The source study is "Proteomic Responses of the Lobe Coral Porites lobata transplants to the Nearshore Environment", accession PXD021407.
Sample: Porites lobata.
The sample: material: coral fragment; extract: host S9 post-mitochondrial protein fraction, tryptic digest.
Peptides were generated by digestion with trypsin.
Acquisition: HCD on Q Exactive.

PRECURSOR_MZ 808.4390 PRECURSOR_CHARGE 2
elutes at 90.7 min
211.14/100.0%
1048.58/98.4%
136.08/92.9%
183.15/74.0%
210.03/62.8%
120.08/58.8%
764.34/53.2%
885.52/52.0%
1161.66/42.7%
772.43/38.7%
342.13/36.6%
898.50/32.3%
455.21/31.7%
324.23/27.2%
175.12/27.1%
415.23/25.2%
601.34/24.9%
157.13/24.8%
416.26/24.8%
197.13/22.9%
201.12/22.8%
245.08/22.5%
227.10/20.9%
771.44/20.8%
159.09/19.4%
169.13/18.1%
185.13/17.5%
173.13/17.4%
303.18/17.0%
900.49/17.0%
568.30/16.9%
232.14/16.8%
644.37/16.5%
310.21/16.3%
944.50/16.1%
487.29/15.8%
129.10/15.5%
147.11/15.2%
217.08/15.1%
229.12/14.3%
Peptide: DEPLLYLQEVLQR - 0.99
Mods: none
Monoisotopic mass: 1614.8617 Da
Intensity explained: 62%
Source protein: Enoyl-CoA hydratase/isomerase family protein (PLOB_00009867, A0ABN8NCT7)
Location: 84-96
Measured neutral mass: 1614.863 Da
Residues the ladder does not order: D1-E2, E9-V10
Assignments: y1 = 175.12, y2 = 303.18, y3 = 416.26, y5 = 644.37, y6 = 772.43, y7 = 885.52, y8 = 1048.58, y9 = 1161.66, b2 = 245.08, b3 = 342.13, b4 = 455.21, b5 = 568.30, a2 = 217.08, PL-CO internal = 183.15, EV-CO internal = 201.12, PL internal = 211.14, EP internal = 227.10, EV internal = 229.12, PLL internal = 324.23, PLLY internal = 487.29, immonium Y = 136.08